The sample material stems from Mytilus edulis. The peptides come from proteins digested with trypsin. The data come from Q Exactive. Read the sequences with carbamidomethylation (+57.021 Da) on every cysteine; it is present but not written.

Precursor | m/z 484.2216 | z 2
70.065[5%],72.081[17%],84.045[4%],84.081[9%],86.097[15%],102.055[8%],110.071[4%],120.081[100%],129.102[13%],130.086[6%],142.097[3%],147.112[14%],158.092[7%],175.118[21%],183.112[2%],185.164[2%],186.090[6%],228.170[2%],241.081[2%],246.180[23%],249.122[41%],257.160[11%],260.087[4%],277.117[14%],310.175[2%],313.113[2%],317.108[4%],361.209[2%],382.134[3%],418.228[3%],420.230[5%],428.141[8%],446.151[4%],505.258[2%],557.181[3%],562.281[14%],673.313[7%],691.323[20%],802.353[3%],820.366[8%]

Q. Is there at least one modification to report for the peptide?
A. None.

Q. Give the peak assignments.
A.
147.11 → y1
246.18 → y2
361.21 → y3
418.23 → y4
505.26 → y5
562.28 → y6
691.32 → y7
820.37 → y8
277.12 → b2
129.10 → y1-H2O
130.09 → y1-NH3
228.17 → y2-H2O
673.31 → y7-H2O
802.35 → y8-H2O
249.12 → a2
260.09 → int(SGD)
317.11 → int(GSGD)
72.08 → imm. V
84.05 → imm. E-H2O
84.08 → imm. K-NH3
102.06 → imm. E
120.08 → imm. F

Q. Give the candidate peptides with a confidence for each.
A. FEEGSGDVK
Posterior probability: 99%

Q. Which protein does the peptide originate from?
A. oxoglutarate dehydrogenase (succinyl-transferring) (MEDL_47223, A0A8S3TLU8), residues 94 to 102.